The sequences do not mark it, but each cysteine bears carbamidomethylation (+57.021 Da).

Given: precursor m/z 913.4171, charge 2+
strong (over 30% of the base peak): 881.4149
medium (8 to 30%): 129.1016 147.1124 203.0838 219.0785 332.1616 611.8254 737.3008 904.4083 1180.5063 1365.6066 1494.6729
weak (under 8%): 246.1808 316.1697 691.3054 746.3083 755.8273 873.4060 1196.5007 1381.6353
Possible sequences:
1) MALEGKDDNEM[Oxidation]GTTAVK [probable]
Modifications: oxidation on M11
Theoretical neutral mass: 1824.8234 Da
Matched intensity: 62%
Backbone bonds with an ion: 6 of 16
Observed mass: 1824.820 Da
Order not shown by the fragments: M1-A2, G5-K6, D7-A15
Ions assigned: 881.41 -> parent-CH4SO^2; 147.11 -> y1; 203.08 -> b2; 904.41 -> parent-H2O^2; 129.10 -> y1-H2O; 1196.50 -> y11; 691.31 -> y13^2; 755.83 -> y14^2; 746.31 -> b14-H2O^2; 246.18 -> y2; 1381.64 -> y13; 316.17 -> b3

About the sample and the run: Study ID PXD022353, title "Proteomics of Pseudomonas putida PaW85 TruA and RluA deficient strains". The biological material was derived from Pseudomonas putida KT2440. The digesting enzyme was trypsin. The spectra were recorded on LTQ Orbitrap XL.